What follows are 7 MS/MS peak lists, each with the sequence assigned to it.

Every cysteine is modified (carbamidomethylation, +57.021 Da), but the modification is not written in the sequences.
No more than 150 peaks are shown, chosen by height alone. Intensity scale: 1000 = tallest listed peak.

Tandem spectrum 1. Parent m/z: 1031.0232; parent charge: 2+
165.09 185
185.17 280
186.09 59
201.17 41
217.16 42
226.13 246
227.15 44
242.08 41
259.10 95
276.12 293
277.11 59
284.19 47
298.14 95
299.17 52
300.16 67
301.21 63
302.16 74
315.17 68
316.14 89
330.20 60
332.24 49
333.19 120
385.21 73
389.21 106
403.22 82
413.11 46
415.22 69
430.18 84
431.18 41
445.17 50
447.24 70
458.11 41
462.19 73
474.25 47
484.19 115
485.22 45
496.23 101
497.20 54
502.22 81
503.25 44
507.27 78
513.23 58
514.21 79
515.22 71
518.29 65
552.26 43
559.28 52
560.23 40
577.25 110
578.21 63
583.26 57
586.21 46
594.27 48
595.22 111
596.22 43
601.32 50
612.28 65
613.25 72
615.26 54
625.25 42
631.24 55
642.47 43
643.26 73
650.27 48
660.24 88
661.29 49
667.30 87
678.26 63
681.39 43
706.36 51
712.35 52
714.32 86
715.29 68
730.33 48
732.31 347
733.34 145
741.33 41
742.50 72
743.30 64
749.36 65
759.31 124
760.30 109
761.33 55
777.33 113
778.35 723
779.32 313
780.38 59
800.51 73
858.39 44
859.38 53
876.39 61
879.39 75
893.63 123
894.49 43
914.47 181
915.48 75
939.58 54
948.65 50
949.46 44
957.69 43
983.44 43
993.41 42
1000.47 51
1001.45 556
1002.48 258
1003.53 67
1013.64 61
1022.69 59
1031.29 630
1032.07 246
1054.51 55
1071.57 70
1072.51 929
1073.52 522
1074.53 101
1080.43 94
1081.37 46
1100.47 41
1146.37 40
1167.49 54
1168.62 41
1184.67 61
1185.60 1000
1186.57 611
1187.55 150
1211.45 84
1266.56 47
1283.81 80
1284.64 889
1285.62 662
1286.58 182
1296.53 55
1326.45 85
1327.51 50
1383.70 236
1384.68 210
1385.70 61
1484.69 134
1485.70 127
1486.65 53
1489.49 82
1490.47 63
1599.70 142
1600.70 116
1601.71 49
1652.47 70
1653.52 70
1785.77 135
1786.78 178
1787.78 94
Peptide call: FQGEDTVVIASK(+8)PYAFDR(+10), almost certain
PTMs: a heavy SILAC label on K12 and a heavy SILAC label on R18; Chemical formula: C81[13C]12H139N17[15N]6O29; Share of listed intensity explained: 57%; Bonds covered: 16 of 17; From protein: Kinesin-1 heavy chain (KIF5B, P33176); Measured neutral mass: 2060.032 Da; Order not fixed by the main ion series: F1-Q2
Matched peaks: 185.17 y1, 259.10 b2-NH3, 276.12 b2, 300.16 y2, 315.17 b3-H2O, 316.14 b3-NH3, 333.19 b3, 430.18 y3-NH3, 445.17 b4-NH3, 447.24 y3, 462.19 b4, 518.29 y4, 577.25 b5, 650.27 a6, 660.24 b6-H2O, 678.26 b6, 681.39 y5, 749.36 a7, 759.31 b7-H2O, 777.33 b7, 778.35 y6, 779.32 y6 iso1, 858.39 b8-H2O, 859.38 b8-NH3, 876.39 b8, 893.63 y16 2+, 914.47 y7, 915.48 y7 iso1, 983.44 y8-H2O, 1001.45 y8, 1002.48 y8 iso1, 1054.51 y9-H2O, 1072.51 y9, 1073.52 y9 iso1, 1167.49 y10-H2O, 1185.60 y10, 1186.57 y10 iso1, 1284.64 y11, 1285.62 y11 iso1, 1383.70 y12, 1384.68 y12 iso1, 1484.69 y13, 1485.70 y13 iso1, 1599.70 y14, 1600.70 y14 iso1, 1785.77 y16, 1786.78 y16 iso1

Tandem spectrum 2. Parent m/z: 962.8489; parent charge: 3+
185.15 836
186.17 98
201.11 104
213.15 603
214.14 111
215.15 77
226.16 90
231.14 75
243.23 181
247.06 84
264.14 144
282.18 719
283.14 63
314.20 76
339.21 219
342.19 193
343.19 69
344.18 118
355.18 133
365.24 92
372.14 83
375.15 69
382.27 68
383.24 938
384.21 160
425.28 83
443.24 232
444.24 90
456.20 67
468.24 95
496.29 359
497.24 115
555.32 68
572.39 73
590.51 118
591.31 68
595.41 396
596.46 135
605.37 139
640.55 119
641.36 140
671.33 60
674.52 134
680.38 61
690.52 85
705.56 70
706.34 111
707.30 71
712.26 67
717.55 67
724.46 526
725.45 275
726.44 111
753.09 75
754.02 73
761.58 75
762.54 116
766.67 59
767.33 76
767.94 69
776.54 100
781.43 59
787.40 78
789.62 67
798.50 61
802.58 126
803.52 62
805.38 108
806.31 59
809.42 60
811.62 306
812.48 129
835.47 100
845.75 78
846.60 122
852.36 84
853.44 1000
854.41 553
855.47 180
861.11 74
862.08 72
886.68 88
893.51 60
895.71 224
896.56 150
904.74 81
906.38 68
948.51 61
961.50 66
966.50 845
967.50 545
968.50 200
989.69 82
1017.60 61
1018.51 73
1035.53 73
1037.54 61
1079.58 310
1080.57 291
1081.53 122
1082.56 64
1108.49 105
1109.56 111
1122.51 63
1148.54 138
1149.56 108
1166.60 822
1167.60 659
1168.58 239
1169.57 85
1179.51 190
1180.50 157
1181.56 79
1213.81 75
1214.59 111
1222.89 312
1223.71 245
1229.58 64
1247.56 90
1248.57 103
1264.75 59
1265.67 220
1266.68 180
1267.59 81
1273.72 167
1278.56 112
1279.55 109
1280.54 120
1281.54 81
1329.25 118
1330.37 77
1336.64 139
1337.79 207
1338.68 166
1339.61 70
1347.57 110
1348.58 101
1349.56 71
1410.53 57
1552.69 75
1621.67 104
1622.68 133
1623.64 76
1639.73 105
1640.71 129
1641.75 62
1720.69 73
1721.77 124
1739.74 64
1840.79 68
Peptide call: VLETPQEIHTVSSEAVSLLEEVITPR(+10), almost certain
PTMs: a heavy SILAC label on R26; Chemical formula: C120[13C]6H210N28[15N]4O44; Share of listed intensity explained: 55%; Bonds covered: 17 of 25; From protein: RNA cytidine acetyltransferase (NAT10, Q9H0A0); Measured neutral mass: 2885.525 Da; Order not fixed by the main ion series: V1-L2, P5-T10, S12-E14
Matched peaks: 185.15 y1, 213.15 b2, 264.14 y2-H2O, 282.18 y2, 314.20 a3, 342.19 b3, 365.24 y3-H2O, 383.24 y3, 384.21 y3 iso1, 425.28 b4-H2O, 443.24 b4, 444.24 b4 iso1, 496.29 y4, 497.24 y4 iso1, 595.41 y5, 596.46 y5 iso1, 724.46 y6, 725.45 y6 iso1, 802.58 b15-H2O 2+, 811.62 b15 2+, 835.47 y7-H2O, 853.44 y7, 854.41 y7 iso1, 893.51 b8-NH3, 904.74 b17 2+, 948.51 y8-H2O, 966.50 y8, 967.50 y8 iso1, 1017.60 b19 2+, 1079.58 y9, 1148.54 b10, 1149.56 b10 iso1, 1166.60 y10, 1167.60 y10 iso1, 1222.89 y22 2+, 1229.58 b11-H2O, 1247.56 b11, 1265.67 y11, 1266.68 y11 iso1, 1336.64 y12, 1337.79 y24 2+, 1639.73 y15, 1640.71 y15 iso1

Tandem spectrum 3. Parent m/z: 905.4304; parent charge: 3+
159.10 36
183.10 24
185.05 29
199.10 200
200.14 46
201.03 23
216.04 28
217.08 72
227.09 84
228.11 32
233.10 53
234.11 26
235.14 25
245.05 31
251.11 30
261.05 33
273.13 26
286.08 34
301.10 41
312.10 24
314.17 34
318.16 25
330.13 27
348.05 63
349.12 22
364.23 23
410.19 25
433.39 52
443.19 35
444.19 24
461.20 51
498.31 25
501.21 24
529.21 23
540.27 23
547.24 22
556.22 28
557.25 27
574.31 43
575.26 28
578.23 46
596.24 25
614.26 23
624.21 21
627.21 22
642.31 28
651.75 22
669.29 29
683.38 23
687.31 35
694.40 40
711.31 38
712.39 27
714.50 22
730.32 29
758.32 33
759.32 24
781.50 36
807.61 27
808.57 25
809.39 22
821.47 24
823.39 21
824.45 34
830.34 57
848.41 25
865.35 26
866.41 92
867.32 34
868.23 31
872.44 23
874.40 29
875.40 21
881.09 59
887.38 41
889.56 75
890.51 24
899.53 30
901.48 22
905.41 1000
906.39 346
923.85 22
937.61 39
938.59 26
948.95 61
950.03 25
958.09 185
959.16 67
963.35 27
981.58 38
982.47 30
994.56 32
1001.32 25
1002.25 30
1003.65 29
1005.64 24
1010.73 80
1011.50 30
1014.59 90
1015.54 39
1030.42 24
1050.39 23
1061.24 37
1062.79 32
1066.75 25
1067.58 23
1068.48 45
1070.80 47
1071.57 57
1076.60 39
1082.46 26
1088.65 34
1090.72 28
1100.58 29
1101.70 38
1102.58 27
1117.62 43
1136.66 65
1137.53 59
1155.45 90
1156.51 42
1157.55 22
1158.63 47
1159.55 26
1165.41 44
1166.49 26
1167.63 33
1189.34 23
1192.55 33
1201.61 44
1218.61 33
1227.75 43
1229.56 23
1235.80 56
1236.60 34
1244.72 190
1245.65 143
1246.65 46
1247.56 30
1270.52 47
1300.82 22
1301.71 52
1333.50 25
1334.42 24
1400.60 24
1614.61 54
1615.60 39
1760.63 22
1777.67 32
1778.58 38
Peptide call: LLSEMLLHYSQEDSSDGDR(+10)ELMK(+8), almost certain
PTMs: a heavy SILAC label on R19 and a heavy SILAC label on K23; Chemical formula: C101[13C]12H182N24[15N]6O42S2; Share of listed intensity explained: 29%; Bonds covered: 16 of 22; From protein: ADP-ribosylation factor-binding protein GGA3 (GGA3, Q9NZ52); Measured neutral mass: 2713.269 Da; Order not fixed by the main ion series: S10-E12, G17-D18, R19-E20, M22-K23
Matched peaks: 199.10 a2, 227.09 b2, 286.08 y2, 314.17 b3, 348.05 y5 2+, 443.19 b4, 556.22 b5-H2O, 574.31 b5, 669.29 b6-H2O, 687.31 b6, 694.40 y5, 866.41 y7, 889.56 y15 2+, 899.53 precursor-H2O 3+, 948.95 y16-H2O 2+, 958.09 y16 2+, 981.58 y8, 982.47 y8 iso1, 1010.73 b18 2+, 1014.59 y17 2+, 1068.48 y9, 1082.46 b9-H2O, 1100.58 b9, 1136.66 y19 2+, 1155.45 y10, 1156.51 y10 iso1, 1158.63 b20 2+, 1244.72 y21 2+, 1270.52 y11, 1614.61 y14, 1615.60 y14 iso1, 1777.67 y15, 1778.58 y15 iso1

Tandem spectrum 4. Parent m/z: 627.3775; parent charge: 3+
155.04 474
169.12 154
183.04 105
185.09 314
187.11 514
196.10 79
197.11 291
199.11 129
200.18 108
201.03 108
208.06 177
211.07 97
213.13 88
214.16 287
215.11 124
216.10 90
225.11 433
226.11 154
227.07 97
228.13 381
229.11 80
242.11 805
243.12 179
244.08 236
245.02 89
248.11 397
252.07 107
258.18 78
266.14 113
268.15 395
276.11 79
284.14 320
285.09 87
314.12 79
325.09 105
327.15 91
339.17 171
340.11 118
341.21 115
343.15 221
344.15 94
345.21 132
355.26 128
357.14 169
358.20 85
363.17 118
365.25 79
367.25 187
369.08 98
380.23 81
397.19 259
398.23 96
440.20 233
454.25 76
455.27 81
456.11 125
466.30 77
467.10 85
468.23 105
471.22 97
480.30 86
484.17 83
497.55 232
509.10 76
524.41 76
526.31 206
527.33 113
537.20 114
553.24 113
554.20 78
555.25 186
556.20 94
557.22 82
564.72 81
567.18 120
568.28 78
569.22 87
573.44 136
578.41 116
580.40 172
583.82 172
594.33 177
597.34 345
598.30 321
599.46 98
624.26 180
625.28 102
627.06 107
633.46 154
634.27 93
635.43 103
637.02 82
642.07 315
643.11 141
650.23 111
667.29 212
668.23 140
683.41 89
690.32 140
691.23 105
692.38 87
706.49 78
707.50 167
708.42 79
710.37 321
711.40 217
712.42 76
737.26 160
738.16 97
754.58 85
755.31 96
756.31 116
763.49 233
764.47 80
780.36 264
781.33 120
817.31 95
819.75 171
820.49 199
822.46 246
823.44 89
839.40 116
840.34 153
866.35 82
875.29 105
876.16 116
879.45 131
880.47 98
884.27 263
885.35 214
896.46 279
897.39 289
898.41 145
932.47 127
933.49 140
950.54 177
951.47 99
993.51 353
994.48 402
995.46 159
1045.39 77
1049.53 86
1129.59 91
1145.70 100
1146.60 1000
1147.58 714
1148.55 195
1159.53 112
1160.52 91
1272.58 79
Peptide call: LQLNEK(+8)PVQDLNIVLK(+8), almost certain
PTMs: a heavy SILAC label on K6 and a heavy SILAC label on K16; Chemical formula: C72[13C]12H146N18[15N]4O25; Share of listed intensity explained: 25%; Bonds covered: 15 of 15; From protein: Pseudouridylate synthase RPUSD2 (RPUSD2, Q8IZ73); Measured neutral mass: 1879.111 Da; Order not fixed by the main ion series: none
Matched peaks: 155.04 y1, 225.11 b2-NH3, 242.11 b2, 268.15 y2, 327.15 a3, 355.26 b3, 367.25 y3, 480.30 y4, 594.33 y5, 642.07 y11 2+, 706.49 y12 2+, 707.50 y6, 708.42 y6 iso1, 763.49 y13 2+, 822.46 y7, 823.44 y7 iso1, 884.27 y15 2+, 950.54 y8, 951.47 y8 iso1, 1049.53 y9, 1146.60 y10, 1147.58 y10 iso1

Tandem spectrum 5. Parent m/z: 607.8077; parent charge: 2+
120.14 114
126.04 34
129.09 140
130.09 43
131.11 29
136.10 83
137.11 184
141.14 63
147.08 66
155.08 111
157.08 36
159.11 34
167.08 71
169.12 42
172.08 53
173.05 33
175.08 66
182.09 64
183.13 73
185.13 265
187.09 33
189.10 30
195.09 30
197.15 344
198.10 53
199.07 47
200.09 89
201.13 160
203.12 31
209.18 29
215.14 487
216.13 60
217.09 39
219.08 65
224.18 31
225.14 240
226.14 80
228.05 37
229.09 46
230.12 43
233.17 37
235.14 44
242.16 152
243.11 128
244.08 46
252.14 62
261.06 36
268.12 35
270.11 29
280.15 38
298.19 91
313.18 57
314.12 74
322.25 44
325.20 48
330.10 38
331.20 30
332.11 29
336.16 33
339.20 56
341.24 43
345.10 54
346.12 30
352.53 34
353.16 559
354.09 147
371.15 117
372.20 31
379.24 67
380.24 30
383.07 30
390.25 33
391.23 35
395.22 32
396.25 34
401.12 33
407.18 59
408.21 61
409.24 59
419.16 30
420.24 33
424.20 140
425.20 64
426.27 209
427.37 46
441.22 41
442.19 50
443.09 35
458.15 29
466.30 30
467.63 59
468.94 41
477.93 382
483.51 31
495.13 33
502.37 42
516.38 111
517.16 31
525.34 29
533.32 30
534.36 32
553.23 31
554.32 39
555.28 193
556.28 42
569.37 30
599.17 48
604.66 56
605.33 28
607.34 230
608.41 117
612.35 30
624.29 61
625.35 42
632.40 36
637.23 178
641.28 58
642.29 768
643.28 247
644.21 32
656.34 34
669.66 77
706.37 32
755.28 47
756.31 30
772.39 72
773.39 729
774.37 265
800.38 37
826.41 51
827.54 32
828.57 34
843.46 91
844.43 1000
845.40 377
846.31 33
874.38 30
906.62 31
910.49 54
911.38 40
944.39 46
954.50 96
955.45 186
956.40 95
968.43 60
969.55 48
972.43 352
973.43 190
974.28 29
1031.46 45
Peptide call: ELQAMSEQLR(+10), almost certain
PTMs: a heavy SILAC label on R10; Chemical formula: C43[13C]6H85N11[15N]4O18S; Share of listed intensity explained: 51%; Bonds covered: 8 of 9; From protein: Ran-binding protein 9 (RANBP9, Q96S59); Measured neutral mass: 1213.601 Da; Order not fixed by the main ion series: E1-L2
Matched peaks: 167.08 y1-H2O, 185.13 y1, 215.14 a2, 225.14 b2-H2O, 243.11 b2, 280.15 y2-H2O, 298.19 y2, 353.16 b3-H2O, 371.15 b3, 372.20 b3 iso1, 408.21 y3-H2O, 424.20 b4-H2O, 426.27 y3, 427.37 y3 iso1, 442.19 b4, 477.93 y8-H2O 2+, 555.28 y4, 624.29 y5-H2O, 642.29 y5, 773.39 y6, 774.37 y6 iso1, 826.41 y7-H2O, 827.54 y7-H2O iso1, 844.43 y7, 845.40 y7 iso1, 954.50 y8-H2O, 955.45 y8-NH3, 956.40 y8-NH3 iso1, 972.43 y8, 973.43 y8 iso1

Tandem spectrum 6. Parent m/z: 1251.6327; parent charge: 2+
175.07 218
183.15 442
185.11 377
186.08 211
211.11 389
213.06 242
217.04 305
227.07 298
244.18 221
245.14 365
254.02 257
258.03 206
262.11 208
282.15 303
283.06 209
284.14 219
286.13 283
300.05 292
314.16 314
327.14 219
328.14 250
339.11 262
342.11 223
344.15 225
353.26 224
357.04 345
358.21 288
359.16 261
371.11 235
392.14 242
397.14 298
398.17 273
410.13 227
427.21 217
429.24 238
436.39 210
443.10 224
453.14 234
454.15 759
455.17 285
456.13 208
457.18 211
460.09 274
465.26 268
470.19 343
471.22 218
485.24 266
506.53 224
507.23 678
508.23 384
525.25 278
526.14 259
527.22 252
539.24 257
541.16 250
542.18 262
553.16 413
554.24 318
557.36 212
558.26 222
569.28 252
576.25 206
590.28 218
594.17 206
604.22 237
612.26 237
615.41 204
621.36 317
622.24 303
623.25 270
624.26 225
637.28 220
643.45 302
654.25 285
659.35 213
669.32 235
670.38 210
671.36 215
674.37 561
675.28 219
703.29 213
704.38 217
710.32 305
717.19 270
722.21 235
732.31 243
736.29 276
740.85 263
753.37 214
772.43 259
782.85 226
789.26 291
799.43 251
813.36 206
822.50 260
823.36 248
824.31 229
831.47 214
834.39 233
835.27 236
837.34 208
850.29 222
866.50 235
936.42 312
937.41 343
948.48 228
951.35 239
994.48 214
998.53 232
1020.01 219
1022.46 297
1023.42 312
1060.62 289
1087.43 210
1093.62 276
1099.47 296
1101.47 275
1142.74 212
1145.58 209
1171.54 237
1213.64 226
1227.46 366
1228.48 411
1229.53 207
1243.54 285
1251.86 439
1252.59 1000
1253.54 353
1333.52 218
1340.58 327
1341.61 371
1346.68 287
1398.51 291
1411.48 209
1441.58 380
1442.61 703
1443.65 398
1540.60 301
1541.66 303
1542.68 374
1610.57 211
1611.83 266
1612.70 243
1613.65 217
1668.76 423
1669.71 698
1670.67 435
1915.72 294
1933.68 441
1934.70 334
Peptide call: IPFFDDVGAVTLQYFDTLFQR(+10), almost certain
PTMs: a heavy SILAC label on R21; Chemical formula: C113[13C]6H170N22[15N]4O33; Share of listed intensity explained: 14%; Bonds covered: 13 of 20; From protein: SCY1-like protein 2 (SCYL2, Q6P3W7); Measured neutral mass: 2501.251 Da; Order not fixed by the main ion series: I1-P2, F3-V7, T17-L18, F19-Q20
Matched peaks: 183.15 a2, 185.11 y1, 211.11 b2, 443.10 y3-NH3, 460.09 y3, 674.37 y5, 675.28 y5 iso1, 789.26 y6, 834.39 b7, 936.42 y7, 1099.47 y8, 1227.46 y9, 1340.58 y10, 1441.58 y11, 1540.60 y12, 1541.66 y12 iso1, 1611.83 y13, 1612.70 y13 iso1, 1668.76 y14

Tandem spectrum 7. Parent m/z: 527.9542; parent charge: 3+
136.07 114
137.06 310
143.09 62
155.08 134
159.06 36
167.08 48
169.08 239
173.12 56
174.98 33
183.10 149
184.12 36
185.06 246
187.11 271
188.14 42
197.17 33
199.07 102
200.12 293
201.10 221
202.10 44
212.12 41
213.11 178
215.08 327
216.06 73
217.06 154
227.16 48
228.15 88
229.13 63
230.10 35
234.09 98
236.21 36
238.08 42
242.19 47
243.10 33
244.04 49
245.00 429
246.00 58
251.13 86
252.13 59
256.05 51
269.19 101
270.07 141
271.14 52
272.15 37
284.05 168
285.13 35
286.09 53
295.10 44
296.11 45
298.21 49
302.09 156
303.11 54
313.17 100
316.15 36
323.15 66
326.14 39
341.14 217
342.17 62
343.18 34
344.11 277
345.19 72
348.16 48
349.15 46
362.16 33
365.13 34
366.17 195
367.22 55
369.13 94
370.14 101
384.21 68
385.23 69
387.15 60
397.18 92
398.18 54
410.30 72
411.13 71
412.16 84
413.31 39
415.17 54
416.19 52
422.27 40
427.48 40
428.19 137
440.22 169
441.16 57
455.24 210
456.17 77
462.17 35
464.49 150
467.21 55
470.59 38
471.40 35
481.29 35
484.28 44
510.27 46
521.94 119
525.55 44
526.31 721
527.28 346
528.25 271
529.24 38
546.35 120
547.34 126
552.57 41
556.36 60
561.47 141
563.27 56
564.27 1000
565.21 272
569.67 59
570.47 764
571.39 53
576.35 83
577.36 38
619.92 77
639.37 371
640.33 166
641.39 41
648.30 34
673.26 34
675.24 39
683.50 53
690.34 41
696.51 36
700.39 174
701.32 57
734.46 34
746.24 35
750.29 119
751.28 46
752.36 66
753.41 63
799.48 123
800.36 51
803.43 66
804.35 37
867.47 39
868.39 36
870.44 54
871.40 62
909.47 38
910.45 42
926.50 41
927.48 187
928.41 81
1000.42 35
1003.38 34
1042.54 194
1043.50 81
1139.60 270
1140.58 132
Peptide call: VDEVPDGAVK(+8)PPTNK(+8), almost certain
PTMs: a heavy SILAC label on K10 and a heavy SILAC label on K15; Chemical formula: C56[13C]12H112N14[15N]4O24; Share of listed intensity explained: 34%; Bonds covered: 13 of 14; From protein: PC4 and SFRS1-interacting protein (PSIP1, O75475); Measured neutral mass: 1580.841 Da; Order not fixed by the main ion series: V1-D2
Matched peaks: 137.06 y1-H2O, 155.08 y1, 187.11 a2, 215.08 b2, 234.09 y4 2+, 251.13 y2-H2O, 269.19 y2, 316.15 a3, 326.14 b3-H2O, 344.11 b3, 370.14 y3, 464.49 y9 2+, 467.21 y4, 561.47 y11-H2O 2+, 564.27 y5, 565.21 y5 iso1, 570.47 y11 2+, 700.39 y6, 701.32 y6 iso1, 799.48 y7, 800.36 y7 iso1, 870.44 y8, 927.48 y9, 928.41 y9 iso1, 1042.54 y10, 1043.50 y10 iso1, 1139.60 y11, 1140.58 y11 iso1

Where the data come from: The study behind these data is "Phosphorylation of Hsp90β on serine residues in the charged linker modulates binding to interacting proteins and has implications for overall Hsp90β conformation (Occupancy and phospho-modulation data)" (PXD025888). Organism of origin: Homo sapiens. Measured on Orbitrap Fusion. Fragment m/z values are accurate only to about 0.5.